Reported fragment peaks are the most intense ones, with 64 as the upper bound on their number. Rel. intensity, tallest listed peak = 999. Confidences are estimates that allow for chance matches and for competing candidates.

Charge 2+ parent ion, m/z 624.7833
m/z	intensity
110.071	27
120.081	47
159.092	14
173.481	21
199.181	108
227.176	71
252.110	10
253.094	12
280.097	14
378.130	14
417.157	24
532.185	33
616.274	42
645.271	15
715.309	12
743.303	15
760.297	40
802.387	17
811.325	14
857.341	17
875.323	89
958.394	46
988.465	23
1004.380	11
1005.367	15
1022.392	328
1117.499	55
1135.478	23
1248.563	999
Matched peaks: y2 +NM[Oxidation] 280.097, y3 +H 417.157, y4 +D 532.185, y5 +I 645.271, y6 +D 760.297, y7 +D 875.323, y8 +F 1022.392, y9 +L 1135.478, b2 +LL 227.176, y7-CH4SO 811.325, y8-CH4SO 958.394, y8-H2O 1004.380, y8-NH3 1005.367, a2 199.181, precursor-NH3(2+) 616.274, precursor 1248.563, int HN 252.110, int DH 253.094, int FDD 378.130, immonium H 110.071, immonium F 120.081
Candidate: LLFDDIDHNM[Oxidation], near certain
Modified residues: oxidation on M10 | Calculated mass: 1247.5492 Da | Precursor error: +2.2 ppm | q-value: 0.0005 | From protein: Protein O-GlcNAcase (OGA, O60502) | Protein positions: 171-180 | Taxon: Homo sapiens | Precursor neutral mass: 1247.552 Da

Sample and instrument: Organism of origin: Homo sapiens. Sample details: run type: fraction series; strain: SK-N-MC expressing HLA-A*02:01; material: cells; health: Ewing sarcoma; treatment: untreated; extract: HLA class I peptides (bb7.2 immunoprecipitation); fraction: 8. Digestion protocol: none (no protease). Instrument of acquisition: Orbitrap Fusion.